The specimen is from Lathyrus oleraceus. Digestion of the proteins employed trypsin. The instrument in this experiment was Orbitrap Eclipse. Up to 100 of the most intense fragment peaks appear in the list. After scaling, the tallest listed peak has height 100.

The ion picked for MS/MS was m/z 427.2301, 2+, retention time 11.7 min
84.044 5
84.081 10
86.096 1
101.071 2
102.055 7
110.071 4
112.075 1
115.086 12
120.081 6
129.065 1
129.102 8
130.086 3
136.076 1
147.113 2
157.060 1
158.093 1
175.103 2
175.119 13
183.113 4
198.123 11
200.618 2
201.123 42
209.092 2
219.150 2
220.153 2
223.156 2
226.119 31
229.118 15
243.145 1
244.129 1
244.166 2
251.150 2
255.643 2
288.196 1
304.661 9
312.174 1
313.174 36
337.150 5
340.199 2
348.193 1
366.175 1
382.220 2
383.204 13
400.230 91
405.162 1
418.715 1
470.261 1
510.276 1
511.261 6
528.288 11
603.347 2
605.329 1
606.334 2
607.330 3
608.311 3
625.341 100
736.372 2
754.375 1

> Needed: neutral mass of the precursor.
It is 852.446 Da, since (m/z − 1.00728) × 2 gives that value.

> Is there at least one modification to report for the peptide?
No.

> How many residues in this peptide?
The peptide is 7 residues long.

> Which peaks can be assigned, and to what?
y5 (625.341), y3 (400.230), a2 (201.123), y5++ (313.174), int PQ (226.119), b2 (229.118), y3-NH3 (383.204), y1 (175.119), int PQ-CO (198.123), y4 (528.288), y5-NH3++ (304.661), E immonium (102.055), y4-NH3 (511.261), E-H2O immonium (84.044), y5-NH3 (608.311), y3-H2O (382.220), y6-H2O (736.372), Q immonium (101.071), y4-H2O (510.276), precursor-NH3++ (418.715), y1-NH3 (158.093)

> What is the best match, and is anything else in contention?
#1 VEPQPQR 0.99